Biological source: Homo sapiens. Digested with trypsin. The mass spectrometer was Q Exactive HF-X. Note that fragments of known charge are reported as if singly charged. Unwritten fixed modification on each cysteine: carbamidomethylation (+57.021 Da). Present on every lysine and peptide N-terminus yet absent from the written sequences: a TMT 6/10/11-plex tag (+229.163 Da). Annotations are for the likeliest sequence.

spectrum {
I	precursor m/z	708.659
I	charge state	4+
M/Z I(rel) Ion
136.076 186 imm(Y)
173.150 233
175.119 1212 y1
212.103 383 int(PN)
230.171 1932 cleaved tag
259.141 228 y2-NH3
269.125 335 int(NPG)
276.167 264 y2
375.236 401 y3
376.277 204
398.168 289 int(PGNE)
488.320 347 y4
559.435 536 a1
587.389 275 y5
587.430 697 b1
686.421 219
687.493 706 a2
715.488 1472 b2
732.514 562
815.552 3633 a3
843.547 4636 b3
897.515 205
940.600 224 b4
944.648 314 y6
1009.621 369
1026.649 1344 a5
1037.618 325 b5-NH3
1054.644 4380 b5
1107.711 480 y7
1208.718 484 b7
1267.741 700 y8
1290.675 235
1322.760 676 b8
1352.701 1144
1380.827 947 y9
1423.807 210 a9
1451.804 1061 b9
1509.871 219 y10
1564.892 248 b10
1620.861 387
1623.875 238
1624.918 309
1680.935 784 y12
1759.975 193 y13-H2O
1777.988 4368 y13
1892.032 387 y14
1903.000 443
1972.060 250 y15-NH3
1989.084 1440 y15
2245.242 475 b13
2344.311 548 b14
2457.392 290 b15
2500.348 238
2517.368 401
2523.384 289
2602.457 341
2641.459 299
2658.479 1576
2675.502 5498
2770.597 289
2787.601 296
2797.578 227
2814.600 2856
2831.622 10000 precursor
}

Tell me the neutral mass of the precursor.
2830.607 Da [(m/z − 1.00728) × 4].

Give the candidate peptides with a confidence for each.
{"KQQPNPGNELCYKVIVTR": 0.99}

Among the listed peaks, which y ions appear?
y1, y2, y3, y4, y5, y6, y7, y8, y9, y10, y12, y13, y14 and y15.

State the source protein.
Tubulin--tyrosine ligase-like protein 12 (TTLL12, Q14166), residues 88 to 105.